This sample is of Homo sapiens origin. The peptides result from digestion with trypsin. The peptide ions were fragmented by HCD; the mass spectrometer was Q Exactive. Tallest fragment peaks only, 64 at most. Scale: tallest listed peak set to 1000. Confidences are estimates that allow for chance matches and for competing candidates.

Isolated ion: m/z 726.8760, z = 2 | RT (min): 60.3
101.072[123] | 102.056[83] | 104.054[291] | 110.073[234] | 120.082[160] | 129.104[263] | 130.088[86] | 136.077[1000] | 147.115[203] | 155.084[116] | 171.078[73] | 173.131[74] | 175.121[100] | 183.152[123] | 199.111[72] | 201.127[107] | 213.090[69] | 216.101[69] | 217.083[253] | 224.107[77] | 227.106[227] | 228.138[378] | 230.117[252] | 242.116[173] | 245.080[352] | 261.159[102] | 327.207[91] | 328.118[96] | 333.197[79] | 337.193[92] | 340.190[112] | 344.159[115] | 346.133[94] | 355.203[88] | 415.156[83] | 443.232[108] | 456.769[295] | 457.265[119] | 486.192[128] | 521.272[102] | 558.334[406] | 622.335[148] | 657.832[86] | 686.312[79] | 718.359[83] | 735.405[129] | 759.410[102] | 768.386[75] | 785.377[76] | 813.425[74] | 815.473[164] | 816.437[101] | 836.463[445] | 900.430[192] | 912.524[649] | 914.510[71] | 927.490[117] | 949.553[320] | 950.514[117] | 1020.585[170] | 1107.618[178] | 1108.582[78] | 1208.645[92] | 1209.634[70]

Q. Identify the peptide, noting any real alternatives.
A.
1) DETSAITLTSTWK [0.99]

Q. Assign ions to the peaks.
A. 147.115 is y1; 333.197 is y2; 521.272 is y4; 622.335 is y5; 735.405 is y6; 836.463 is y7; 949.553 is y8; 1020.585 is y9; 1107.618 is y10; 1208.645 is y11; 245.080 is b2; 346.133 is b3; 129.104 is y1-H2O; 130.088 is y1-NH3; 328.118 is b3-H2O; 415.156 is b4-H2O; 486.192 is b5-H2O; 813.425 is b8-H2O; 217.083 is a2; 718.359 is prec-NH3^2; 102.056 is imm E

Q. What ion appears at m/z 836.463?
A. Peak at m/z 836.463, assigned y7: the last 7 residues (TLTSTWK), charge 1+.

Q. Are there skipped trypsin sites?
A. Zero missed sites.